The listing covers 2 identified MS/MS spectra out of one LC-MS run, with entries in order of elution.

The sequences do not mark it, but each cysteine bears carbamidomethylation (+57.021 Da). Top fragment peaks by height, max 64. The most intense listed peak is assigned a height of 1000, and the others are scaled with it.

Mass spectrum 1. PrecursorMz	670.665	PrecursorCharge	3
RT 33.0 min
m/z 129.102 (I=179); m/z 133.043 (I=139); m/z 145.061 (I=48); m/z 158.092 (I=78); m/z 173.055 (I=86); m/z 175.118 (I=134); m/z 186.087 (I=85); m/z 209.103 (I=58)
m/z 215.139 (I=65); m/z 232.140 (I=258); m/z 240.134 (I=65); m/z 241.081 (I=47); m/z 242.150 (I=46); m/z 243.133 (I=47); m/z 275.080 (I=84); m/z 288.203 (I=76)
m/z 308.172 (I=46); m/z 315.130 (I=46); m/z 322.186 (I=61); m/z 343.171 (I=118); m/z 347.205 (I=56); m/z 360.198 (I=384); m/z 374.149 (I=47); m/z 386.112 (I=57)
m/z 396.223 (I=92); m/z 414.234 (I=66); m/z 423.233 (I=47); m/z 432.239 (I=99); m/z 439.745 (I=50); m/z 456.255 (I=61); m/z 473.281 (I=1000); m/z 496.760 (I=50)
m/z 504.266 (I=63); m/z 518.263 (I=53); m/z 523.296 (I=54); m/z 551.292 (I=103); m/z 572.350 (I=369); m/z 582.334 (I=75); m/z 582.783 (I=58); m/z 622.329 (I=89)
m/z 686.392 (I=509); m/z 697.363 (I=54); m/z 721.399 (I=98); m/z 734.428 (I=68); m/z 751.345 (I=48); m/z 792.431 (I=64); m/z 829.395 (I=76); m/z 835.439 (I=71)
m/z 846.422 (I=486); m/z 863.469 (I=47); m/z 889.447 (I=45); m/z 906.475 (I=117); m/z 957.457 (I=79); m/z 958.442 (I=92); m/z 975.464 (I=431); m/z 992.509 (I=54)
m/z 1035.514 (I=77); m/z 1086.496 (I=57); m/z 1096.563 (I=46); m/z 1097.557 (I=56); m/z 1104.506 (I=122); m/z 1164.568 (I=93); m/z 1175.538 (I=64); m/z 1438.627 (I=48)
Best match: (+43.01)-EKLHAVNAEECNVLQGR
Chance of being right: 0.99
Runners-up: none
Mods: carbamylation on the N-terminus; Calculated mass: 2008.9749 Da; Matched intensity: 81%; Bond coverage: 15 of 16
Peak assignments: immonium C(cam) 133.043, a1 145.061, y1-17 158.092, b1 173.055, y1 175.118, internal NA 186.087, internal HA 209.103, y2 232.140, internal LQ 242.150, internal CN 275.080, internal HAV 308.172, internal NAE 315.130, internal LHA 322.186, y3-17 343.171, y3 360.198, internal CNV 374.149, b3-18 396.223, b3 414.234, y4-17 456.255, y4 473.281, b9^2+ 518.263, a4 523.296, b4 551.292, y5 572.350, b10^2+ 582.783, b5 622.329, y6 686.392, b6 721.399, y7-17 829.395, b7 835.439, y7 846.422, b8-17 889.447, b8 906.475, y8-18 957.457, y8-17 958.442, y8 975.464, b9 1035.514, y9-18 1086.496, y9 1104.506, b10 1164.568, y10 1175.538, b12 1438.627

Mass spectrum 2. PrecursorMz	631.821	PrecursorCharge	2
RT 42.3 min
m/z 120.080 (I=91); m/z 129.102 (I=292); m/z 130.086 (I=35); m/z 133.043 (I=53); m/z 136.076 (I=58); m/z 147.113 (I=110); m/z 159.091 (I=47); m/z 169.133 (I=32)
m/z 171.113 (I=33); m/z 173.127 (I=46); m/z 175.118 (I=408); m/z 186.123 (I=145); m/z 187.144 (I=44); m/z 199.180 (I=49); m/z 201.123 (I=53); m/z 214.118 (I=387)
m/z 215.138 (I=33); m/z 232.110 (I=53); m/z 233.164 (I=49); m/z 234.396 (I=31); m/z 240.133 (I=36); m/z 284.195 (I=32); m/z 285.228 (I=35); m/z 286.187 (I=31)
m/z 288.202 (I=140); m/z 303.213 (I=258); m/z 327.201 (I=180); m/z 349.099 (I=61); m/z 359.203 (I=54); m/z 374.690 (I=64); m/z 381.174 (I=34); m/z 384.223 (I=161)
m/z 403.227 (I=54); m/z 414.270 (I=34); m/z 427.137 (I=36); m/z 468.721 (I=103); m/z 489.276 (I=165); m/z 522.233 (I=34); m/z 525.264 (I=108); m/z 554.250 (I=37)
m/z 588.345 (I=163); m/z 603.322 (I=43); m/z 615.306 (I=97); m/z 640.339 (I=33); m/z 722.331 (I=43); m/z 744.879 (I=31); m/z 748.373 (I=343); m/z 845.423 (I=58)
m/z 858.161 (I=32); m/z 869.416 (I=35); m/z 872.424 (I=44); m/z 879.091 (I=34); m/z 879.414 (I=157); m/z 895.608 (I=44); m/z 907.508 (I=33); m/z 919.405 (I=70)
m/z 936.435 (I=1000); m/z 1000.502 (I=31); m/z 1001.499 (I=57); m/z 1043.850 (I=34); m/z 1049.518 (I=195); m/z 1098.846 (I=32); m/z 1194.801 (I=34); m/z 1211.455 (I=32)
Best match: (+43.01)-GLLGMCVGEKR
Chance of being right: 0.99
Runners-up: none
Mods: carbamylation on the N-terminus; Calculated mass: 1261.6271 Da; Matched intensity: 65%; Bond coverage: 8 of 10
Peak assignments: immonium C(cam) 133.043, internal LG 171.113, y1 175.118, a2 186.123, b2 214.118, internal LLG 284.195, y2-17 286.187, y2 303.213, b3 327.201, internal GMC 349.099, y6^2+ 374.690, b4 384.223, y8^2+ 468.721, y4 489.276, y9^2+ 525.264, y5 588.345, y6 748.373, y7 879.414, y8-17 919.405, y8 936.435, y9 1049.518

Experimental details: Source organism: Homo sapiens. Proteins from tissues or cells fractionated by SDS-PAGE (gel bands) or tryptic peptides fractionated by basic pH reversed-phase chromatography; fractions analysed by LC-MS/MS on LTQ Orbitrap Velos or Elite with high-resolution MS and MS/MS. The sample: clinical group: histologically normal; time: fetal; material: testis; extract: basic reversed-phase peptide fractionation; method: basic reversed-phase fractionation, LTQ Orbitrap Elite; fraction: 27. The enzyme used for digestion was trypsin. Precursor fragmentation: HCD.